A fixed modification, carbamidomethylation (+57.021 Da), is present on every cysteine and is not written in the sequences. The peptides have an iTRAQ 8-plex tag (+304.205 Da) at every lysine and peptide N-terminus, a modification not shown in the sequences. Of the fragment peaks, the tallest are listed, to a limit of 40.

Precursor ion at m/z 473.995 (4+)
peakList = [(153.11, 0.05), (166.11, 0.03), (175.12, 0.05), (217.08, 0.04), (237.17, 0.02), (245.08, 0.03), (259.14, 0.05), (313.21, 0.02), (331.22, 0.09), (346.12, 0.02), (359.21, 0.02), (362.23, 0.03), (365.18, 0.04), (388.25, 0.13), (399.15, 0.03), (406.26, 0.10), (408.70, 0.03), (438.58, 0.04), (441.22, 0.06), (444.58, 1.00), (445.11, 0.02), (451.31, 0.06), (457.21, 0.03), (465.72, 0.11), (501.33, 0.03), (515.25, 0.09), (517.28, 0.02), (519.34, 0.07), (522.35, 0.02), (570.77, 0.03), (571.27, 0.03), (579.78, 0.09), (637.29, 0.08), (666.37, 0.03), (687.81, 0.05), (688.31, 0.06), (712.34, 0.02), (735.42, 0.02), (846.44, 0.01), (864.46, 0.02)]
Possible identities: {"TLTDEVNSPDADRR": "firm"}
Monoisotopic mass: 1891.9542 Da
Cleavages seen: 11 of 13
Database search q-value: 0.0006
Residues whose order the peaks leave open: P9-D10, A11-D12
Fragment assignments: y8^2+ (465.72), b1 (406.26), y10^2+ (579.78), y2 (331.22), y9^2+ (515.25), y11^2+ (637.29), b2 (519.34), y12^2+ isotope (688.31), y1 (175.12), y12^2+ (687.81), y4^2+ (259.14), y6^2+ (365.18), y7^2+ (408.70), y10-18^2+ isotope (571.27), y10-18^2+ (570.77), b2-18 (501.33), y8-17^2+ (457.21), int PDAD (399.15), y2^2+ (166.11), y6-17 (712.34), b5 (864.46), b4 (735.42), y4 (517.28), int TDE (346.12), y2-18 (313.21), b5-18 (846.44)

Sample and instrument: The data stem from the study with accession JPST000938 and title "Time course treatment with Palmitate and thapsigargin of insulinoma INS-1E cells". Species sampled: Rattus rattus. Recorded for this sample: material: INS-1E insulinoma cells; strain: INS-1E. The proteins underwent trypsin digestion. The mass spectrometer used was LTQ Orbitrap Velos, with HCD as the fragmentation method.